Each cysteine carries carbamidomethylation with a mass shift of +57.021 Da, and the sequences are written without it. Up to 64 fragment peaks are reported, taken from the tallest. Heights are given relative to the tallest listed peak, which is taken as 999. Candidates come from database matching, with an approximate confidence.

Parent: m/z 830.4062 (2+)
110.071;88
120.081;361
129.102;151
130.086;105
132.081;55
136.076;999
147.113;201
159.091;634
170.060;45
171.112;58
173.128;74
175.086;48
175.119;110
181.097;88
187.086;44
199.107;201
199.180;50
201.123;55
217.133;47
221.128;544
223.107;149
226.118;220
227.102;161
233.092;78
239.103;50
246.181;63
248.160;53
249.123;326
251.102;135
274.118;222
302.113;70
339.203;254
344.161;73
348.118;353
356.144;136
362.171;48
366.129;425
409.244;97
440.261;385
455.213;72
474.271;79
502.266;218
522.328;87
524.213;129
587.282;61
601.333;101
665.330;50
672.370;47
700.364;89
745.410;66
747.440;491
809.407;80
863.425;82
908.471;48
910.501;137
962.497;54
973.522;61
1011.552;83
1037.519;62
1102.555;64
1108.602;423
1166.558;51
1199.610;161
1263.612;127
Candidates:
  YSDWPTYPQLYVK: 0.99
Modified residues: none | Elemental formula: C81H110N16O22 | Precursor error: -0.1 ppm | Share of listed intensity explained: 62% | Backbone bonds with an ion: 10 of 12 | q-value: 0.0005 | Specificity: one end was not made by the enzyme | Order not fixed by the main ion series: Y1-S2, P8-Q9
Peak labels: 129.102 (y1-H2O); 130.086 (y1-NH3); 136.076 (Y immonium); 147.113 (y1); 159.091 (W immonium); 171.112 (PT-CO internal); 181.097 (PT-H2O internal); 199.107 (PT internal); 223.107 (a2); 226.118 (PQ internal); 233.092 (b2-H2O); 246.181 (y2); 251.102 (b2); 274.118 (DW-CO internal); 302.113 (DW internal); 339.203 (PQL internal); 344.161 (PTY-H2O internal); 348.118 (b3-H2O); 362.171 (PTY internal); 366.129 (b3); 409.244 (y3); 502.266 (YPQL internal); 522.328 (y4); 587.282 (PTYPQ internal); 601.333 (PQLYV internal); 700.364 (PTYPQL internal); 747.440 (y6); 910.501 (y7); 1011.552 (y8); 1108.602 (y9)

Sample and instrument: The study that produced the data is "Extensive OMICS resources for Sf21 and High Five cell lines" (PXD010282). Organisms in this study: Spodoptera frugiperda and Trichoplusia ni. The sample: strain: Sf21; material: cells; extract: tryptic peptides, high pH reversed-phase prefractionated; method: MaxQuant Andromeda peak list, HCD FTMS. Proteins were cut into peptides with trypsin. Fragment m/z values are singly charged equivalents where a charge could be assigned, and as recorded otherwise.